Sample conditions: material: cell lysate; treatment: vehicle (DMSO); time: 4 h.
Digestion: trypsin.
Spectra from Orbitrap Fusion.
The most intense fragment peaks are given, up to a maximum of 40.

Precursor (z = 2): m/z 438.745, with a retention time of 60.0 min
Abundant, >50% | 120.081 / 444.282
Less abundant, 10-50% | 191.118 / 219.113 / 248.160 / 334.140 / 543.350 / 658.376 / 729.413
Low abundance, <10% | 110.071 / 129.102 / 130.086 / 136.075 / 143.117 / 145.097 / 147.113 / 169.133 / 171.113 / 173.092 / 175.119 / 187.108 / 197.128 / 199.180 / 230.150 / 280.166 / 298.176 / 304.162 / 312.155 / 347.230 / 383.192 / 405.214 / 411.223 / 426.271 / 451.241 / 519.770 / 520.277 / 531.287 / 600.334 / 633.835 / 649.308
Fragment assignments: y1 = 147.113, y2 = 248.160, y3 = 347.230, y4 = 444.282, y5 = 543.350, y6 = 658.376, y7 = 729.413, b2 = 219.113, b3 = 334.140, y1-H2O = 129.102, y1-NH3 = 130.086, y2-H2O = 230.150, y4-H2O = 426.271, a2 = 191.118, internal-VP-CO = 169.133, internal-VP = 197.128, internal-PVT-H2O = 280.166, internal-PVT = 298.176, internal-DVP = 312.155, internal-ADVP = 383.192, internal-DVPV = 411.223, imm F = 120.081
Candidates:
1. FADVPVTK (confidence 99%)
Modifications: none
Elemental formula: C41H65N9O12
Precursor neutral mass: 875.475 Da
Stretches of unproven order: none